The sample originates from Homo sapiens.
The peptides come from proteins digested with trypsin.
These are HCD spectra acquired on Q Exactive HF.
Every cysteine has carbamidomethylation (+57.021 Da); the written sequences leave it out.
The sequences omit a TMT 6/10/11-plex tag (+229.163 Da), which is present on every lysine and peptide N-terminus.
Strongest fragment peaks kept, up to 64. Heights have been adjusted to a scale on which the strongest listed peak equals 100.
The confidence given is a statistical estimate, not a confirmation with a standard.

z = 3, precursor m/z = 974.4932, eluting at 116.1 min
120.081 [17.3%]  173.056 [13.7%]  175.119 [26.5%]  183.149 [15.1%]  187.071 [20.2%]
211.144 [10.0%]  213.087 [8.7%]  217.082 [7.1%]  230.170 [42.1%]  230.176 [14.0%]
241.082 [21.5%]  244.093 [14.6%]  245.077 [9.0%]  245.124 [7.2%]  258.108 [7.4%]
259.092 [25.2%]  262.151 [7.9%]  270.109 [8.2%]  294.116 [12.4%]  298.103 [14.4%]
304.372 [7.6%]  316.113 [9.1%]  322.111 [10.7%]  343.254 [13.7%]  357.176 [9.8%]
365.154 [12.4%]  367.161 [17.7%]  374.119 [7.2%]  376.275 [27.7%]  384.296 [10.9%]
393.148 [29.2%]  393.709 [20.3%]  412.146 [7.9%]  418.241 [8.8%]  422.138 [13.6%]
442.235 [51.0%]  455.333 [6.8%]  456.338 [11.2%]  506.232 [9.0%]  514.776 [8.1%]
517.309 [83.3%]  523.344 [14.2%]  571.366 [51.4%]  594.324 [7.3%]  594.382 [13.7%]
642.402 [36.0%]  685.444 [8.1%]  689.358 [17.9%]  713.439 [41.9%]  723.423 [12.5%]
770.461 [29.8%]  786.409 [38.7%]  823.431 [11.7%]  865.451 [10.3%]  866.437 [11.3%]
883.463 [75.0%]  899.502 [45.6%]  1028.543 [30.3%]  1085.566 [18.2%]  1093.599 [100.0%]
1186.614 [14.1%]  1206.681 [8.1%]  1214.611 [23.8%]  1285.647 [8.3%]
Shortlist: {"LLDAAGEEGEAGDEELPLPPGDVGVSR": "confident"}
Formula: C122[13C]4H202N31[15N]O47
Precursor error: +2.5 ppm
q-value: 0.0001
From protein: Phosphatidylinositol 4-kinase type 2-beta (PI4K2B, Q8TCG2)
Organism: Homo sapiens
Marked peaks: 175.119 (y1 +R); 262.151 (y2 +S); 418.241 (y4 +GV); 517.309 (y5 +V); 689.358 (y7 +GD); 786.409 (y8 +P); 393.709 (y8(2+)); 883.463 (y9 +P); 442.235 (y9(2+)); 1093.599 (y11 +PL); 1206.681 (y12 +L); 343.254 (b1 +L); 456.338 (b2 +L); 571.366 (b3 +D); 642.402 (b4 +A); 713.439 (b5 +A); 770.461 (b6 +G); 899.502 (b7 +E); 1028.543 (b8 +E); 1085.566 (b9 +G); 1214.611 (b10 +E); 1285.647 (b11 +A); 245.124 (y2-17); 865.451 (y9-18); 866.437 (y9-17); 685.444 (a5); 1186.614 (a10); 173.056 (internal GD); 183.149 (internal LP-28); 187.071 (internal DA); 211.144 (internal LP); 217.082 (internal DE-28); 241.082 (internal EE-18); 244.093 (internal AGD); 245.077 (internal DE); 258.108 (internal DAA); 259.092 (internal EE); 270.109 (internal PGD); 298.103 (internal GEE-18); 316.113 (internal GEE); 367.161 (internal PPGD); 374.119 (internal DEE); 230.170 (cleaved tag)